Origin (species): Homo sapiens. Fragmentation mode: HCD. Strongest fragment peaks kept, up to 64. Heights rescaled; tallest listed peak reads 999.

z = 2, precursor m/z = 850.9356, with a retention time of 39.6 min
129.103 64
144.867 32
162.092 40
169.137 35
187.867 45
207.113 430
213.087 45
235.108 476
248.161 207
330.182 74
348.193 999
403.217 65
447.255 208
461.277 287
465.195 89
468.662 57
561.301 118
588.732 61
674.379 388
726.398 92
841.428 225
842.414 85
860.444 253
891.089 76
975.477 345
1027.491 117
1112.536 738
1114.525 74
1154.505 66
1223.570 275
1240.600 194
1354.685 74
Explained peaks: y2 at 248.16, y4 at 447.26, y5 at 561.30, y6 at 674.38, y8 at 860.44, y9 at 975.48, y10 at 1112.54, y11 at 1240.60, b2 at 235.11, b3 at 348.19, b4 at 461.28, b6 at 726.40, b7 at 841.43, b9 at 1027.49, y1-H2O at 129.10, y11-NH3 at 1223.57, b3-H2O at 330.18, a2 at 207.11, p-NH3++ at 842.41
Assignment: SFLLQHDADINAQTK - confident
Molecular formula: C74H117N21O25; Precursor error: +2.2 ppm; Cleavages seen: 10 of 14; Taxon: Homo sapiens; Stretches of unproven order: S1-F2, A8-D9, A12-Q13, T14-K15